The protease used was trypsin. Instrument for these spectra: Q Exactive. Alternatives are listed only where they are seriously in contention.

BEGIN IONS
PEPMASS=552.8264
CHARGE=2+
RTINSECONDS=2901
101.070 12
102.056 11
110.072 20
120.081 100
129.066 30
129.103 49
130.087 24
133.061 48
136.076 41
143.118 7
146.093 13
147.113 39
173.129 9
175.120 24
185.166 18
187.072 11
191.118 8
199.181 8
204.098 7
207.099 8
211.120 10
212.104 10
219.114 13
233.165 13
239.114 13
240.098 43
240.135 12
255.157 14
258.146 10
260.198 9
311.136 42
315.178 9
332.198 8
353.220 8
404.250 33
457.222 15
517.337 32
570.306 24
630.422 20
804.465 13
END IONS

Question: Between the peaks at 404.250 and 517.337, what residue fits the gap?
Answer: The residue matching the gap of 113.087 is leucine or isoleucine (L/I), residue mass 113.084.

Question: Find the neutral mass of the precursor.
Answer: 1103.638 Da, calculated as (m/z − 1.00728) × 2.

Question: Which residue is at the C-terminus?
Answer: K, that is, lysine.

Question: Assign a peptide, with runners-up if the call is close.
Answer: QQAFIIGSIK
Confidence: 99%

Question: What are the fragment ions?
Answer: 101.070 a1; 120.081 F immonium; 129.103 y1-H2O; 130.087 y1-NH3; 147.113 y1; 191.118 int(AF-CO); 219.114 int(AF); 239.114 b2-H2O; 240.098 b2-NH3; 240.135 int(IGS-H2O); 258.146 int(IGS); 260.198 y2; 311.136 b3-NH3; 332.198 int(AFI); 404.250 y4; 457.222 b4-H2O; 517.337 y5; 570.306 b5-H2O; 630.422 y6

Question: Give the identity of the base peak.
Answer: The annotation at m/z 120.081 is F immonium, which stands for the immonium ion of phenylalanine.